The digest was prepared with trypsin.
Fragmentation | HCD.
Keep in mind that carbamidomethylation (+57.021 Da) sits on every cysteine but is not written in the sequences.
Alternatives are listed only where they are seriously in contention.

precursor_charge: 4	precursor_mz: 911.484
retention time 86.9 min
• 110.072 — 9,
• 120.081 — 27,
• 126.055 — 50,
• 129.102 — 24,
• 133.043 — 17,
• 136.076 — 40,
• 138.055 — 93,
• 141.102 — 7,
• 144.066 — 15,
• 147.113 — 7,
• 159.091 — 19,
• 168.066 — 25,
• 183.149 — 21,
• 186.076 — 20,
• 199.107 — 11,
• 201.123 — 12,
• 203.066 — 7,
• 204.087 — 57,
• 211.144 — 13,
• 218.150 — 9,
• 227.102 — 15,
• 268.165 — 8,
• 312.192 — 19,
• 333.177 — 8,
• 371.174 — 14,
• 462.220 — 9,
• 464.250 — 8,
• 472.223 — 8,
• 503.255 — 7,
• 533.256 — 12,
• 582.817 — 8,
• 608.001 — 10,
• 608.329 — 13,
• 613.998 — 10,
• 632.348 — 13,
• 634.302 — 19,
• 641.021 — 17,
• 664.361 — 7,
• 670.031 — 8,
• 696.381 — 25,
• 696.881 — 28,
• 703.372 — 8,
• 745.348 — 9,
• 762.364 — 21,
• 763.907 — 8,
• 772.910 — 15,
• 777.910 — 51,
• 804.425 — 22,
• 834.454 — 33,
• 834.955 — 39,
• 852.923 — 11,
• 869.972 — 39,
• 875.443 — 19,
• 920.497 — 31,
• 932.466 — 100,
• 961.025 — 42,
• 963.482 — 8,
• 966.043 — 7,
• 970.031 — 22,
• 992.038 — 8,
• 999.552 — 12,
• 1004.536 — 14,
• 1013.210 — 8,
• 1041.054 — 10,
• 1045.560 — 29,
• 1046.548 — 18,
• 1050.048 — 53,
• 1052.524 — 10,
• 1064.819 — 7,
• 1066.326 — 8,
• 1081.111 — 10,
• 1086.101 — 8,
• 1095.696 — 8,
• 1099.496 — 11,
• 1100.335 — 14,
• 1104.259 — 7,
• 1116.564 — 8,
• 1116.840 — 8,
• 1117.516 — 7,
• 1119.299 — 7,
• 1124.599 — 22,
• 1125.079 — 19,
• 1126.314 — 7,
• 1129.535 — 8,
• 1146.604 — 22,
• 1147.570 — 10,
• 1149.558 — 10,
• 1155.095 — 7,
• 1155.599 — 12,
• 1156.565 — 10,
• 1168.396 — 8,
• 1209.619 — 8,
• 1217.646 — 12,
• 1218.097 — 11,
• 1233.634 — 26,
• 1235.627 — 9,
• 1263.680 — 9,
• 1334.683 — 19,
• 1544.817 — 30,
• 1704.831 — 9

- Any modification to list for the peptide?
  No reportable modification.

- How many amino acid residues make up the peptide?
  Length: 33 residues.

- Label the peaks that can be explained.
  110.07 = imm(H), 129.10 = y1-H2O+, 133.04 = imm(C(cam)), 136.08 = imm(Y), 147.11 = y1+, 183.15 = int PL-CO, 201.12 = y2-NH3+, 211.14 = int PL, 218.15 = y2+, 312.19 = int PLT, 333.18 = y3+, 371.17 = int CPL, 462.22 = y4+, 472.22 = int CPLT, 533.26 = y5+, 582.82 = b10++, 614.00 = b16+++, 632.35 = b11++, 634.30 = y6+, 696.38 = b12++, 696.88 = b12++ 13C, 762.36 = y7+, 763.91 = y15-H2O++, 772.91 = y15++, 777.91 = b13++, 834.45 = b14++, 834.96 = b14++ 13C, 852.92 = y16++, 869.97 = b15++, 875.44 = y8+, 920.50 = b16++, 932.47 = y9+, 961.03 = b17-H2O++, 970.03 = b17++, 1041.05 = b18-H2O++, 1045.56 = y10+, 1050.05 = b18++, 1104.26 = b30+++, 1146.60 = y11+, 1233.63 = y12+, 1263.68 = b11+, 1334.68 = y13+, 1544.82 = y15+, 1704.83 = y16+

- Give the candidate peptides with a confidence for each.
  AYRPGQHIQLVQYLATVCPLTSTLGLQTAEDAK - 0.99

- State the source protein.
  Centrosomal protein of 97 kDa (CEP97, Q8IW35), residues 257 to 289.

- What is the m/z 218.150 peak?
  The signal at m/z 218.150 is annotated y2+: the last 2 residues (AK), charge 1+.